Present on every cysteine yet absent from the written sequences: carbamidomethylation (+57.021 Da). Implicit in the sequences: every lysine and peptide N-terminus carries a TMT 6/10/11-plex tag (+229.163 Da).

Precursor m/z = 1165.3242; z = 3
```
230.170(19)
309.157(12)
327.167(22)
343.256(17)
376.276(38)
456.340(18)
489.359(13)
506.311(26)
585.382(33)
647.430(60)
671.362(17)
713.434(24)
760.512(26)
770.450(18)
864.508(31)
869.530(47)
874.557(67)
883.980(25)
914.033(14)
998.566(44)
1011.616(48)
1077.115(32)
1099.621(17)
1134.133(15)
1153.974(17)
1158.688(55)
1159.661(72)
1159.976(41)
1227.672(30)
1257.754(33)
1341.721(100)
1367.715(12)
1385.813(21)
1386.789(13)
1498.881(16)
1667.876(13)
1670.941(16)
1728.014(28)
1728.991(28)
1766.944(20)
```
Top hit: LLEQGVETQNPTQVGTALQVFHNLGTLK - 99%
Mods: only the fixed ones | Calculated mass: 3492.9346 Da | Precursor mass error: +4.6 ppm | Observed mass: 3492.951 Da | Order not shown by the fragments: P11-Q13, G15-A17, G25-T26
Peak identities: [(230.17, "tag ion"), (309.16, "internal-PTQ-H2O"), (327.17, "internal-PTQ"), (343.26, "b1"), (376.28, "y1"), (456.34, "b2"), (489.36, "y2"), (506.31, "y7^2"), (585.38, "b3"), (647.43, "y4"), (713.43, "b4"), (760.51, "y5"), (770.45, "b5"), (864.51, "y14^2"), (869.53, "b6"), (874.56, "y6"), (914.03, "y15^2"), (998.57, "b7"), (1011.62, "y7"), (1077.12, "y18^2"), (1099.62, "b8"), (1134.13, "y19^2"), (1158.69, "y8"), (1159.66, "precursor-NH3^3"), (1227.67, "b9"), (1257.75, "y9"), (1341.72, "b10"), (1367.72, "b23^2"), (1385.81, "y10"), (1498.88, "y11"), (1667.88, "b13"), (1728.01, "y14"), (1766.94, "b14")]

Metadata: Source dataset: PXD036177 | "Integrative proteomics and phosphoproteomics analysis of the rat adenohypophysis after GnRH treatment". Species of origin: Rattus norvegicus. Recorded for this sample: material: adenohypophysis; multiplexed conditions: negative control and GnRH (gonadorelin) treated. Protein digestion was performed with trypsin. Tandem mass spectra were obtained on Q Exactive HF by means of HCD fragmentation.